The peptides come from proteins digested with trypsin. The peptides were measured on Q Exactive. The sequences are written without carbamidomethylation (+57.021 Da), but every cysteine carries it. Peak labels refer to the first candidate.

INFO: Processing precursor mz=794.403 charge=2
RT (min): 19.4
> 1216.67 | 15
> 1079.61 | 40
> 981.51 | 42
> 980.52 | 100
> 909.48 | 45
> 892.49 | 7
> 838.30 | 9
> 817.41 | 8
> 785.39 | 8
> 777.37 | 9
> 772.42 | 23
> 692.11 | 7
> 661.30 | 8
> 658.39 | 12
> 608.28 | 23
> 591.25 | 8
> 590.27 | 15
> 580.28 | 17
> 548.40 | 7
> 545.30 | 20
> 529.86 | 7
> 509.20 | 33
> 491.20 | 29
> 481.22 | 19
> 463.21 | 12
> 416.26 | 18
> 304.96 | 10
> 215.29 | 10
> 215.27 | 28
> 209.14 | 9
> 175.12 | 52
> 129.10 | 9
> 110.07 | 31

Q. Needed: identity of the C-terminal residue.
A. That is arginine (R).

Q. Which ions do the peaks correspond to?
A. H immonium = 110.07; y1 = 175.12; y3 = 416.26; a5 = 481.22; b5-H2O = 491.20; b5 = 509.20; y4 = 545.30; a6 = 580.28; b6-H2O = 590.27; b6-NH3 = 591.25; b6 = 608.28; y5 = 658.39; b7-H2O = 661.30; p-H2O^2 = 785.39; y7 = 909.48; y8 = 980.52; y9 = 1079.61; y10 = 1216.67

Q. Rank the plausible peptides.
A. EAGNHVAHNIEQLR
Confidence: almost certain

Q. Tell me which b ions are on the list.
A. b5 and b6.

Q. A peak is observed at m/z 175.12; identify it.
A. That peak, m/z 175.12, is y1: the last residue (R), charge 1+.

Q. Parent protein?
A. Triosephosphate isomerase (tpiA, P9WG43), residues 140 to 153.